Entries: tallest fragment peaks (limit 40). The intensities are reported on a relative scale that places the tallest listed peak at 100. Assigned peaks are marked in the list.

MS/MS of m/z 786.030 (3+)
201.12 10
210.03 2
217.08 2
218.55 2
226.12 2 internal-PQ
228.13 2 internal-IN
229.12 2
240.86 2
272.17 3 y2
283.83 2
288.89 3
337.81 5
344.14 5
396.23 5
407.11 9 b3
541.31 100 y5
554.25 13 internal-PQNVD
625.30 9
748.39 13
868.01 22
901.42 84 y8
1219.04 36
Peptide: DMC(cam)PQNVDPTIAINMDPATPR, tentative, 60%

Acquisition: Cleaved with trypsin. The instrument in this experiment was Q Exactive.